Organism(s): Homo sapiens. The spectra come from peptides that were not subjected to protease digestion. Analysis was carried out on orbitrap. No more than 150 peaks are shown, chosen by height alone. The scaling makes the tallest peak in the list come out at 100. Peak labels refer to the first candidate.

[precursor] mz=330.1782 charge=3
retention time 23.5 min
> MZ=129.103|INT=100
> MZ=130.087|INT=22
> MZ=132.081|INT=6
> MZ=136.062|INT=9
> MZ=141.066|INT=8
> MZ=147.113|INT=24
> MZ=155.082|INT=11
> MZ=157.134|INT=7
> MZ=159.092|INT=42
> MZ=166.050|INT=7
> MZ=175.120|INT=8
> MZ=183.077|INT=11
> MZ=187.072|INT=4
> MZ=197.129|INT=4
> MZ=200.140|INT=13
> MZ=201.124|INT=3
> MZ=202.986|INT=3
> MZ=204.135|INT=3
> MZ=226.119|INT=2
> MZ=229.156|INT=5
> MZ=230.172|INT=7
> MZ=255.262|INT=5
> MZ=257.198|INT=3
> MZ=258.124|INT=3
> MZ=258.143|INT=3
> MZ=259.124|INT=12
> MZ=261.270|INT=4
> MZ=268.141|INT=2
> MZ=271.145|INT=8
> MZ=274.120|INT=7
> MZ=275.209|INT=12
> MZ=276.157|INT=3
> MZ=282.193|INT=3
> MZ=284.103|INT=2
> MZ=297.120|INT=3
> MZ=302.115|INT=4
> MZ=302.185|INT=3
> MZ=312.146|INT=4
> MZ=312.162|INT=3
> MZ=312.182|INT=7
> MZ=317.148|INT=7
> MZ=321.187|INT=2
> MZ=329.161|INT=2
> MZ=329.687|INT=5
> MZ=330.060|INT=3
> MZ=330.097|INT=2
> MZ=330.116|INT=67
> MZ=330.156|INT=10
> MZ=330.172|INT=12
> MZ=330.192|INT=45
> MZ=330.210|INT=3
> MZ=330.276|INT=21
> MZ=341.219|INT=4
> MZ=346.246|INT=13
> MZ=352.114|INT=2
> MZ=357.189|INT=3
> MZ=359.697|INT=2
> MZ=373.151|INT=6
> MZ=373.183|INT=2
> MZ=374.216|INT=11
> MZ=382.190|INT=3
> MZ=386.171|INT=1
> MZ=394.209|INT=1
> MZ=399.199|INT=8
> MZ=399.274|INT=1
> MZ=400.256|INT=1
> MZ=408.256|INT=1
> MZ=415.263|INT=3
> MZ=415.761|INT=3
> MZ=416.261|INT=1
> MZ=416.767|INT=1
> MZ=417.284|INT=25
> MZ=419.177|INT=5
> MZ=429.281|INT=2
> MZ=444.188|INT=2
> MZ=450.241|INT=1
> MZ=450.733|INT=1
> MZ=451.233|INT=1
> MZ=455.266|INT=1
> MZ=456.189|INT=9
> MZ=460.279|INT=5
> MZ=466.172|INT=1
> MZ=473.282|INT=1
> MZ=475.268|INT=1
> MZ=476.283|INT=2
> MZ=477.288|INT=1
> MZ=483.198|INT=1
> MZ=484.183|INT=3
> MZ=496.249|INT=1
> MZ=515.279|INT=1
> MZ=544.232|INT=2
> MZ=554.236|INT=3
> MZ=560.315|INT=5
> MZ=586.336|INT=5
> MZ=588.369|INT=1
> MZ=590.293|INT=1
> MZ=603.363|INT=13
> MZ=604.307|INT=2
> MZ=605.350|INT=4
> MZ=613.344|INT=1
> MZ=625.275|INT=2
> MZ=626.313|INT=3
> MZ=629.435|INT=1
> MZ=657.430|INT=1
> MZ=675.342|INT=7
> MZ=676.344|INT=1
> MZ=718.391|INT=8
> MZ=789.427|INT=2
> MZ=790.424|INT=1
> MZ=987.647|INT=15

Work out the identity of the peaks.
147.11 [y1 +K], 275.21 [y2 +K], 346.25 [y3 +A], 417.28 [y4 +A], 603.36 [y5 +W], 302.19 [y5²⁺], 718.39 [y6 +D], 359.70 [y6²⁺], 789.43 [y7 +A], 386.17 [b4], 129.10 [y1-H2O], 130.09 [y1-NH3], 257.20 [y2-H2O], 399.27 [y4-H2O], 400.26 [y4-NH3], 586.34 [y5-NH3], 450.24 [y8-H2O²⁺], 450.73 [y8-NH3²⁺], 183.08 [b2-NH3], 554.24 [b5-H2O], 625.28 [b6-H2O], 329.16 [internal-WAA], 373.15 [internal-ADW], 444.19 [internal-ADWA], 159.09 [immonium W], 790.42 [y7 iso1]

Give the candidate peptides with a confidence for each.
AQADWAAKK
Certainty: 99%

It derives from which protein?
Myosin-9 (MYH9, P35579), residues 22 to 30.